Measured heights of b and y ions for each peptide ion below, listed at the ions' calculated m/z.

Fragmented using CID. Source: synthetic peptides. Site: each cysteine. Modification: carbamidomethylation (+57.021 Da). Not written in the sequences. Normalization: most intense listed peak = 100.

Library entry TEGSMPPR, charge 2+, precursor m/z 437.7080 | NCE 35
175.119(9) "y1";
231.098(42) "b2";
250.636(1) "y4^2";
272.172(2) "y2";
288.119(5) "b3";
294.152(1) "y5^2";
369.224(54) "y3";
375.151(8) "b4";
387.184(9) "y7^2";
500.265(17) "y4";
506.192(19) "b5";
587.297(5) "y5";
603.244(2) "b6";
644.318(100) "y6";
700.297(6) "b7";
773.361(1) "y7"

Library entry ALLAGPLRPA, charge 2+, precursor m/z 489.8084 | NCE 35
185.128(18) "b2";
187.108(15) "y2";
277.176(1) "y5^2";
298.213(38) "b3";
305.687(3) "y6^2";
341.206(13) "y7^2";
343.209(6) "y3";
369.250(46) "b4";
396.758(7) "b8^2";
397.748(76) "y8^2";
426.271(42) "b5";
445.285(7) "b9^2";
454.290(3) "y9^2";
456.293(1) "y4";
523.324(1) "b6";
553.346(64) "y5";
610.367(100) "y6";
636.408(5) "b7";
681.404(55) "y7";
792.509(28) "b8";
794.488(16) "y8";
889.562(1) "b9";
907.572(1) "y9"

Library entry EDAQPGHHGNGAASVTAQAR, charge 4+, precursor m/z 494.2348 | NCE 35
175.119(3) "y1";
187.611(1) "y3^2";
223.130(6) "y4^2";
245.077(1) "b2";
246.156(9) "y2";
273.653(47) "y5^2";
316.114(1) "b3";
323.188(6) "y6^2";
348.481(1) "b10^3";
366.704(3) "y7^2";
368.156(1) "b7^2";
374.215(48) "y3";
391.167(1) "b12^3";
402.222(2) "y8^2";
413.878(2) "y13^3";
414.846(3) "b13^3";
436.686(3) "b8^2";
437.741(11) "y9^2";
444.173(20) "b4";
445.252(63) "y4";
459.564(2) "y14^3";
465.197(9) "b9^2";
466.251(4) "y10^2";
476.880(39) "b15^3";
478.571(3) "y15^3";
510.562(48) "b16^3";
510.922(48) "y16^3";
522.218(13) "b10^2";
523.273(2) "y11^2";
541.225(1) "b5";
546.299(85) "y5";
550.729(1) "b11^2";
576.928(5) "b18^3";
577.287(9) "y18^3";
586.247(4) "b12^2";
598.247(1) "b6";
600.607(5) "b19^3";
615.630(3) "y19^3";
620.313(1) "y13^2";
621.766(11) "b13^2";
645.368(3) "y6";
665.282(63) "b14^2";
688.843(1) "y14^2";
714.816(100) "b15^2";
717.353(1) "y15^2";
732.400(32) "y7";
735.306(1) "b7";
765.340(16) "b16^2";
765.880(16) "y16^2";
800.859(2) "b17^2";
803.437(20) "y8";
864.888(1) "b18^2";
874.474(1) "y9";
929.386(1) "b9"

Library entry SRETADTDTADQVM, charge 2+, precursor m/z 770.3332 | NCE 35
244.140(2) "b2";
249.127(2) "y2";
373.183(1) "b3";
377.185(1) "y3";
381.175(1) "b7^2";
474.231(2) "b4";
489.212(1) "b9^2";
492.212(2) "y4";
524.731(1) "b10^2";
545.268(6) "b5";
563.249(2) "y5";
582.244(6) "b11^2";
646.273(30) "b12^2";
660.295(11) "b6";
664.297(7) "y6";
695.808(100) "b13^2";
761.342(6) "b7";
779.324(1) "y7";
876.369(8) "b8";
880.372(3) "y8";
977.417(7) "b9";
995.399(2) "y9";
1048.454(14) "b10";
1066.436(1) "y10";
1163.481(8) "b11";
1167.483(1) "y11";
1291.540(14) "b12";
1296.526(1) "y12";
1390.608(1) "b13"

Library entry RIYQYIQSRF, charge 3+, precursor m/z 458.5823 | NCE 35
166.086(4) "y1";
205.113(1) "y3^2";
217.132(1) "b3^2";
269.143(6) "y4^2";
270.192(1) "b2";
281.161(2) "b4^2";
322.187(2) "y2";
325.685(10) "y5^2";
362.692(22) "b5^2";
407.216(2) "y6^2";
409.219(15) "y3";
419.235(43) "b6^2";
433.256(1) "b3";
471.246(1) "y7^2";
483.264(11) "b7^2";
526.780(3) "b8^2";
537.278(100) "y4";
552.777(1) "y8^2";
561.314(14) "b4";
604.830(24) "b9^2";
609.319(1) "y9^2";
650.362(8) "y5";
724.378(44) "b5";
813.425(2) "y6";
837.462(4) "b6";
941.484(1) "y7"

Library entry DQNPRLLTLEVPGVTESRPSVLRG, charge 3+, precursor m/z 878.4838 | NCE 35
266.166(1) "y5^2";
306.148(1) "b5^2";
314.692(1) "y6^2";
345.224(1) "y3";
358.136(1) "b3";
392.743(1) "y7^2";
419.233(1) "b7^2";
436.259(31) "y8^2";
444.293(2) "y4";
455.188(1) "b4";
500.780(2) "y9^2";
526.298(3) "b9^2";
531.325(2) "y5";
551.304(2) "y10^2";
600.838(4) "y11^2";
611.290(8) "b5";
628.378(34) "y6";
629.349(18) "y12^2";
640.354(4) "b11^2";
677.875(13) "y13^2";
688.880(2) "b12^2";
717.391(4) "b13^2";
724.374(5) "b6";
727.410(100) "y14^2";
766.925(5) "b14^2";
784.479(9) "y7";
791.931(14) "y15^2";
817.449(4) "b15^2";
837.458(6) "b7";
848.473(18) "y16^2";
871.511(2) "y8";
881.970(1) "b16^2";
898.997(9) "y17^2";
925.486(2) "b17^2";
938.505(8) "b8";
955.539(25) "y18^2";
1000.553(2) "y9";
1003.537(17) "b18^2";
1012.081(28) "y19^2";
1051.589(6) "b9";
1095.579(2) "b20^2";
1101.601(3) "y10";
1138.658(3) "y21^2";
1180.632(46) "b10";
1195.679(1) "y22^2";
1200.670(1) "y11";
1201.656(4) "b22^2";
1257.691(3) "y12";
1259.709(1) "y23^2";
1279.700(20) "b11";
1279.706(20) "b23^2";
1354.744(4) "y13";
1376.753(1) "b12";
1433.775(1) "b13";
1453.812(1) "y14";
1532.843(1) "b14";
1582.855(1) "y15";
1633.891(1) "b15";
1695.939(1) "y16";
1762.933(4) "b16";
1849.965(1) "b17"

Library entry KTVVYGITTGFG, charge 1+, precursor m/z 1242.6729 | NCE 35
381.177(2) "y4";
428.287(7) "b4";
482.225(6) "y5";
591.350(37) "b5";
595.309(3) "y6";
648.372(16) "b6";
652.330(4) "y7";
761.456(100) "b7";
815.393(30) "y8";
862.503(47) "b8";
914.462(7) "y9";
963.551(61) "b9";
1013.530(3) "y10";
1020.572(43) "b10";
1114.578(13) "y11";
1167.641(45) "b11"

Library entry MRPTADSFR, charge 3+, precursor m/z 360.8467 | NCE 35
144.578(1) "b2^2";
175.119(27) "y1";
193.104(1) "b3^2";
205.113(19) "y3^2";
243.628(8) "b4^2";
262.627(54) "y4^2";
279.147(97) "b5^2";
288.149(26) "b2";
298.145(12) "y5^2";
322.187(45) "y2";
336.660(78) "b6^2";
348.669(63) "y6^2";
380.176(24) "b7^2";
385.202(16) "b3";
397.196(30) "y7^2";
409.219(83) "y3";
453.711(2) "b8^2";
475.246(76) "y8^2";
486.249(26) "b4";
524.246(100) "y4";
557.286(45) "b5";
595.283(7) "y5";
672.313(8) "b6";
696.331(1) "y6";
759.345(1) "b7";
793.384(1) "y7"